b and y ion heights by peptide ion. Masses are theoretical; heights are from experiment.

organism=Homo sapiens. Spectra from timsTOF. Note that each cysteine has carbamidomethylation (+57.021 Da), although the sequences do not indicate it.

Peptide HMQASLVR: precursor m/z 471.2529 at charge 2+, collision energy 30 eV
	{673.3992, 100} <y6>
	{804.4396, 95} <y7>
	{269.1067, 83} <b2>
	{545.3406, 79} <y5>
	{387.2714, 63} <y3>
	{474.3035, 63} <y4>
	{397.1653, 43} <b3>
	{668.3185, 43} <b6>
	{555.2344, 39} <b5>

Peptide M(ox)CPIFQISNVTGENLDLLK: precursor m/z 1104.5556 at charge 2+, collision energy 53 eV
	{518.2101, 100} <b4>
	{715.4349, 80} <y6>
	{488.3079, 59} <y4>
	{1002.5466, 56} <y9>
	{1107.4962, 53} <b9>
	{308.0733, 48} <b2>
	{844.4775, 42} <y7>
	{1307.6123, 39} <b11>
	{405.1261, 33} <b3>
	{1101.6150, 33} <y10>
	{906.4212, 33} <b7>
	{1302.6899, 32} <y12>
	{901.4989, 31} <y8>
	{665.2786, 26} <b5>
	{1215.6580, 20} <y11>
	{1543.8326, 19} <y14>
	{1415.7740, 7} <y13>

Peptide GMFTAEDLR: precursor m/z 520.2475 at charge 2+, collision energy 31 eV
	{603.3097, 100} <y5>
	{704.3574, 72} <y6>
	{288.2030, 51} <y2>
	{532.2725, 45} <y4>
	{851.4258, 33} <y7>
	{403.2299, 22} <y3>
	{437.1853, 11} <b4>